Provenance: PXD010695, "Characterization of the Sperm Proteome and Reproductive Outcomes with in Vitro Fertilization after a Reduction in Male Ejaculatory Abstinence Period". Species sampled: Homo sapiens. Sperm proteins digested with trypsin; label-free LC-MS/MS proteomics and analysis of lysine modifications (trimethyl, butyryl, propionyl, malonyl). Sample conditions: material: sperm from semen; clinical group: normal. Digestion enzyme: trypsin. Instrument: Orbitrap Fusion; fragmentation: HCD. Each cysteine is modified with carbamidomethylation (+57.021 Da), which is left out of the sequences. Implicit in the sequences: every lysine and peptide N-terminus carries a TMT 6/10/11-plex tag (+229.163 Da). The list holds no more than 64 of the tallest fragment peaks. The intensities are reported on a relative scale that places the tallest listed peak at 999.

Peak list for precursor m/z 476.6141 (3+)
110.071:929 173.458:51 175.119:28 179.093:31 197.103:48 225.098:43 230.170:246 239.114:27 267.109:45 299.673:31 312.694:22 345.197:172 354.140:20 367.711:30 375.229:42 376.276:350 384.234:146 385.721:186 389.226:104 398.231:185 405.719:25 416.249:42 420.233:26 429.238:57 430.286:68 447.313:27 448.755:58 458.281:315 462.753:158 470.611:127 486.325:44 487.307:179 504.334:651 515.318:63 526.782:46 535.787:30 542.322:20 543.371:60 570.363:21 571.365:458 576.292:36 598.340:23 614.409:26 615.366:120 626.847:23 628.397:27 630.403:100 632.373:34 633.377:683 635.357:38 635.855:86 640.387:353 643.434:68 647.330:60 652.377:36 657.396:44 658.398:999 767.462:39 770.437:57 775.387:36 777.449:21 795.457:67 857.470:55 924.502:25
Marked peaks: 376.276 is y1 +K, 504.334 is y2 +Q, 633.377 is y3 +E, 770.437 is y4 +H, 385.721 is y4^2, 857.470 is y5 +S, 429.238 is y5^2, 542.322 is y7^2 +LL, 345.197 is b1 +D, 458.281 is b2 +L, 571.365 is b3 +L, 658.398 is b4 +S, 795.457 is b5 +H, 398.231 is b5^2, 924.502 is b6 +E, 462.753 is b6^2, 526.782 is b7^2 +Q, 486.325 is y2-H2O, 487.307 is y2-NH3, 615.366 is y3-H2O, 420.233 is y5-H2O^2, 640.387 is b4-H2O, 777.449 is b5-H2O, 389.226 is b5-H2O^2, 430.286 is a2, 543.371 is a3, 630.403 is a4, 767.462 is a5, 470.611 is precursor-H2O^3, 197.103 is SH-CO internal, 225.098 is SH internal, 239.114 is HE-CO internal, 267.109 is HE internal, 354.140 is SHE internal, 110.071 is imm H, 230.170 is whole tag
Interpretation: DLLSHEQK 0.99
Formula: C57[13C]8H108N14[15N]2O19
Theoretical neutral mass: 1426.8186 Da
Precursor mass error: +1.3 ppm
Share of listed intensity explained: 86%
Backbone bonds with an ion: 7 of 7
Cleavage: one end was not made by the enzyme
Order not shown by the fragments: none